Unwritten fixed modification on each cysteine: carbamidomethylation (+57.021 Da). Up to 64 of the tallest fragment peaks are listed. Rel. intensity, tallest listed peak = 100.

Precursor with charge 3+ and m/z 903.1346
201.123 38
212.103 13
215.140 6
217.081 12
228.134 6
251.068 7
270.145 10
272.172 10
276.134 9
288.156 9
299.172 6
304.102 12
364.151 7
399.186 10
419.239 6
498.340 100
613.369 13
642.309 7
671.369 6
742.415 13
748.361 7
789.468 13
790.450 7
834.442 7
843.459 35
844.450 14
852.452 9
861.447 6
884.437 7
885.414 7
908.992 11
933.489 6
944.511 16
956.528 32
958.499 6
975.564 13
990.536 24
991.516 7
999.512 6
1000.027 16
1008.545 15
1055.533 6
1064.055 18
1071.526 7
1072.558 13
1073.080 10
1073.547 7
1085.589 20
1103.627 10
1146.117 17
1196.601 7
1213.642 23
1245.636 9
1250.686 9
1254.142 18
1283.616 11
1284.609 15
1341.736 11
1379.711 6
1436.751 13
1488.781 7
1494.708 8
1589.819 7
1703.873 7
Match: SLSEFQQALNTFKQELTEDPIIR [almost certain, 99%]
PTMs: none | Molecular formula: C120H191N31O40 | Calculated monoisotopic mass: 2706.3865 Da | Precursor mass error: -1.7 ppm | Share of listed intensity explained: 64% | Bond coverage: 17 of 22 | Order not shown by the fragments: S1-L2, N10-T11, P20-R23
Peak assignments: 498.34 is y4, 201.12 is b2, 843.46 is y7, 956.53 is y8, 1213.64 is y10, 1085.59 is y9, 1064.06 is y18-NH3++, 1254.14 is y21++, 1146.12 is y19++, 1000.03 is y17-NH3++, 944.51 is y16++, 1008.55 is y17++, 613.37 is y5, 742.42 is y6, 1072.56 is y18++, 217.08 is internal-SE, 908.99 is y15++, 1341.74 is y11, 270.15 is b3-H2O, 399.19 is b4-H2O, 288.16 is b3, 852.45 is y14++, 276.13 is internal-FQ, 1245.64 is y21-NH3++, 1488.78 is y12, 364.15 is internal-SEF, 1703.87 is y14, 1196.60 is y10-NH3, 215.14 is internal-LT, 299.17 is internal-ALN, 228.13 is internal-LN, 671.37 is y11++

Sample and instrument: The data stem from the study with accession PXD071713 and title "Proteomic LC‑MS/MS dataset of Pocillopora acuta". This sample is of Pocillopora acuta origin. Conditions of this sample: material: whole larvae (pool of 10); time: stage 4 settler. Digestion: trypsin. Acquisition: HCD on Q Exactive HF.